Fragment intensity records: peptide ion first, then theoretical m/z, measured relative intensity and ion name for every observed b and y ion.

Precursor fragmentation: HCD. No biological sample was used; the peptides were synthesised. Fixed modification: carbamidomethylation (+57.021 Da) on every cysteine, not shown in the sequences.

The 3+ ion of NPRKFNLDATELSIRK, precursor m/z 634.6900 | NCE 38
(147.1128,100) y1
(212.1030,12) b2
(322.1874,13) b5²⁺
(368.2041,28) b3
(379.2088,9) b6²⁺
(416.2980,11) y3
(435.7509,10) b7²⁺
(493.2643,22) b8²⁺
(503.3300,57) y4
(616.4141,76) y5
(643.3674,13) b5
(745.4567,57) y6
(757.4104,26) b6
(846.5043,52) y7
(917.5414,42) y8
(985.5214,21) b8
(1032.5684,33) y9

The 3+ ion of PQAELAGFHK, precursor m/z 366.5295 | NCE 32
(142.5895,1) y2²⁺
(147.1128,9) y1
(216.1237,3) y3²⁺
(226.1186,75) b2
(244.6344,7) y4²⁺
(280.1530,7) y5²⁺
(284.1717,52) y2
(297.1557,65) b3
(336.6950,1) y6²⁺
(401.2163,1) y7²⁺
(426.1983,100) b4
(431.2401,7) y3
(436.7349,1) y8²⁺
(488.2616,57) y4
(539.2824,19) b5
(559.2987,39) y5
(672.3828,6) y6
(801.4254,2) y7
(872.4625,1) y8

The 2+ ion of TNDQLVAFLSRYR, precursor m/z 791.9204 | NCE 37
(175.1190,43) y1
(216.0979,47) b2
(331.1248,53) b3
(338.1823,16) y2
(421.2376,3) y6²⁺
(456.7561,8) y7²⁺
(459.1834,41) b4
(494.2834,4) y3
(506.2903,7) y8²⁺
(562.8324,8) y9²⁺
(572.2675,17) b5
(581.3154,10) y4
(626.8617,100) y10²⁺
(671.3359,3) b6
(684.3751,12) y11²⁺
(694.3995,11) y5
(741.3966,10) y12²⁺
(742.3730,2) b7
(841.4679,18) y6
(912.5050,39) y7
(1011.5734,32) y8
(1124.6575,11) y9
(1245.6586,6) b11
(1252.7161,3) y10
(1367.7430,2) y11

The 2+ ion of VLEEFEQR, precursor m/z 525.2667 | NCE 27
(175.1190,3) y1
(213.1598,38) b2
(290.1479,2) y4²⁺
(303.1775,9) y2
(342.2024,5) b3
(354.6692,1) y5²⁺
(419.1905,2) y6²⁺
(432.2201,8) y3
(471.2449,2) b4
(475.7325,7) y7²⁺
(579.2885,18) y4
(618.3134,1) b5
(708.3311,30) y5
(747.3560,1) b6
(837.3737,100) y6
(875.4146,1) b7
(950.4578,15) y7

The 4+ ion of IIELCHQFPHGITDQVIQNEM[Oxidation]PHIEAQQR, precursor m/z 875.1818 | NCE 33
(175.1190,19) y1
(227.1754,78) b2
(303.1775,10) y2
(356.2180,63) b3
(431.2361,12) y3
(441.2330,25) y7²⁺
(469.3021,8) b4
(489.7594,58) y8²⁺
(502.2732,31) y4
(521.2629,2) b8²⁺
(563.2771,12) y9²⁺
(627.7984,3) y10²⁺
(629.3327,7) b5
(630.3173,3) b16³⁺
(631.3158,63) y5
(638.3188,19) b10²⁺
(666.8295,39) b11²⁺
(684.8199,13) y11²⁺
(723.3715,13) b12²⁺
(744.3999,41) y6
(748.8492,10) y12²⁺
(766.3916,16) b6
(773.8954,14) b13²⁺
(787.3853,11) y20³⁺
(791.7267,3) b20³⁺
(805.3912,27) y13²⁺
(819.7361,5) y21³⁺
(831.4089,29) b14²⁺
(854.9254,11) y14²⁺
(868.7590,3) y22³⁺
(881.4588,19) y7
(894.4502,17) b7
(895.4382,39) b15²⁺
(911.4451,7) y23³⁺
(918.9547,6) y15²⁺
(944.9724,36) b16²⁺
(957.1315,10) y24³⁺
(976.4681,5) y16²⁺
(978.5115,100) y8
(1001.5144,12) b17²⁺
(1010.4750,11) y25³⁺
(1026.9919,7) y17²⁺
(1041.5186,24) b8
(1048.1697,5) y26³⁺
(1065.5437,5) b18²⁺
(1083.5341,5) y18²⁺
(1091.1838,10) y27³⁺
(1108.5360,5) b28³⁺
(1112.0448,12) y19²⁺
(1125.5470,11) y9
(1180.5742,5) y20²⁺
(1229.1006,8) y21²⁺
(1275.6302,5) b10
(1332.6517,5) b11
(1368.6324,6) y11
(1496.6910,6) y12
(1546.7834,3) b13
(1609.7751,3) y13

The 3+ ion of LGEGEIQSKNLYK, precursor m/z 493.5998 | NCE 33
(147.1128,69) y1
(171.1128,42) b2
(300.1554,23) b3
(310.1761,21) y2
(440.7480,6) y7²⁺
(497.2900,27) y8²⁺
(561.8113,9) y9²⁺
(590.3220,58) y10²⁺
(654.8433,20) y11²⁺
(683.3541,100) y12²⁺
(727.3621,9) b7
(752.4301,34) y6
(880.4887,28) y7
(993.5728,15) y8

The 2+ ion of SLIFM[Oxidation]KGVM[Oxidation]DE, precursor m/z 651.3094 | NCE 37
(148.0604,12) y1
(201.1234,100) b2
(263.0874,13) y2
(314.2074,16) b3
(410.1228,14) y3
(421.1751,3) y7²⁺
(461.2758,2) b4
(494.7094,1) y8²⁺
(509.1912,1) y4
(566.2126,3) y5
(608.3112,1) b5
(694.3076,30) y6
(793.4277,2) b7
(841.3430,17) y7
(892.4961,1) b8
(988.4114,13) y8
(1101.4955,4) y9

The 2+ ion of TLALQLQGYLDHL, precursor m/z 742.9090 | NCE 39
(132.1019,1) y1
(215.1390,100) b2
(269.1608,49) y2
(286.1761,63) b3
(384.1878,27) y3
(399.2602,6) b4
(497.2718,12) y4
(527.3188,2) b5
(660.3351,5) y5
(717.3566,19) y6
(845.4152,6) y7
(958.4993,11) y8
(1086.5579,2) y9
(1199.6418,4) y10
(1270.6790,3) y11

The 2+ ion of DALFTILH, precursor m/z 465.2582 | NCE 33
(156.0768,100) y1
(187.0713,49) b2
(242.1499,1) y4²⁺
(269.1608,50) y2
(300.1554,17) b3
(315.6841,1) y5²⁺
(382.2449,11) y3
(483.2926,40) y4
(630.3610,42) y5
(743.4450,11) y6

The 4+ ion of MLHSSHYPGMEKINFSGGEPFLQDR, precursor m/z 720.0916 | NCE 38
(175.1190,78) y1
(245.1318,21) b2
(290.1459,10) y2
(347.1605,15) b6²⁺
(382.1907,29) b3
(388.2085,23) y6²⁺
(418.2045,25) y3
(531.2885,48) y4
(678.3569,45) y5
(693.3137,32) b6
(775.4097,100) y6
(856.3770,22) b7
(961.4738,13) y8
(1018.4952,37) y9
(1105.5272,16) y10
(1366.6385,15) y12

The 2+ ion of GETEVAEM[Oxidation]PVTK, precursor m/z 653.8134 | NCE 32
(147.1128,14) y1
(187.0713,15) b2
(248.1605,23) y2
(288.1190,39) b3
(396.2020,3) y7²⁺
(417.1616,40) b4
(444.2816,43) y4
(516.2300,12) b5
(587.2672,4) b6
(591.3171,23) y5
(720.3597,29) y6
(791.3968,100) y7
(890.4652,41) y8
(1019.5078,22) y9

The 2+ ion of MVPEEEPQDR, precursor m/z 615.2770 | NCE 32
(175.1190,10) y1
(231.1162,8) b2
(290.1459,1) y2
(418.2045,1) y3
(451.6961,1) y7²⁺
(500.2225,100) y8²⁺
(515.2573,40) y4
(549.7567,1) y9²⁺
(644.2998,15) y5
(773.3424,49) y6
(902.3850,35) y7
(999.4378,55) y8
(1098.5062,1) y9